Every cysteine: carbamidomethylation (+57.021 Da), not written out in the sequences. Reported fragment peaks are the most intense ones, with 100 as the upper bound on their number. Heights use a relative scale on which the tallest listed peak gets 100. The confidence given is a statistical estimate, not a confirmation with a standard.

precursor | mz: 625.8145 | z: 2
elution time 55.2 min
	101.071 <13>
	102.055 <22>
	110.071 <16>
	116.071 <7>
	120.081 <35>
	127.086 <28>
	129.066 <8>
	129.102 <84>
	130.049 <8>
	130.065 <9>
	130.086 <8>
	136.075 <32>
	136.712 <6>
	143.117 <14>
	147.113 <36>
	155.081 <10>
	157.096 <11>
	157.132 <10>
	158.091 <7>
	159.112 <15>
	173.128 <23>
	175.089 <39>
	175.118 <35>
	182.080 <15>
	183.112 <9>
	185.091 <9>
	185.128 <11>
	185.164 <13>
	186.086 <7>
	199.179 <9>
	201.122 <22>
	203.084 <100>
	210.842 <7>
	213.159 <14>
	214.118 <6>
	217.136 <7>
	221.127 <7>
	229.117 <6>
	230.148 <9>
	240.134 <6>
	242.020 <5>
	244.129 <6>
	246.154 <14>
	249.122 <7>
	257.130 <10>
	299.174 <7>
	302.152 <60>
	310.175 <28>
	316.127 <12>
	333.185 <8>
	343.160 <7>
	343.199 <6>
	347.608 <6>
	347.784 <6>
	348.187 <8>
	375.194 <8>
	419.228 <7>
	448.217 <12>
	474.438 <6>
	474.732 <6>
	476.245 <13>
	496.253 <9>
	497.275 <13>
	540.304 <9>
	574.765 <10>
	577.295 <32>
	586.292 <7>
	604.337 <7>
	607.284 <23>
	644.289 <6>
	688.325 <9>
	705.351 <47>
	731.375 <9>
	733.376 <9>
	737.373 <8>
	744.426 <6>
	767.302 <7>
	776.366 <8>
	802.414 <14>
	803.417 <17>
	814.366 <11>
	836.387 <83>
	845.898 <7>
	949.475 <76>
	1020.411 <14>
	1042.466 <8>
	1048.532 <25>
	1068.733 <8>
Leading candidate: AMVLMQTTEAR
Assignment confidence: almost certain
Elemental formula: C51H91N15O17S2
Error: -1.1 ppm
Explained intensity: 40%
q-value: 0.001
Observed mass: 1249.614 Da
Cleavage: one end was not made by the enzyme
Fragment annotation:
Imm-Q 101.071
Imm-E 102.055
y1-NH3 158.091
a2 175.089
y1 175.118
b2 203.084
y2 246.154
b3 302.152
y3 375.194
y4 476.245
y5 577.295
y6-NH3 688.325
y6 705.351
y7 836.387
y8 949.475
y9 1048.532

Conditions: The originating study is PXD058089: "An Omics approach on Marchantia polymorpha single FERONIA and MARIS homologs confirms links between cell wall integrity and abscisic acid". The sample was prepared from Marchantia polymorpha. Sample details: run type: fraction series; material: thallus with rhizoids; pooled conditions: Tak-1, Tak-2, Mpfer-1, Mpmri-1; extract: strong cation exchange fractionation; fraction: SCX fraction 7. Digestion protease: trypsin. Spectra were acquired by HCD fragmentation; the instrument was Q Exactive Plus.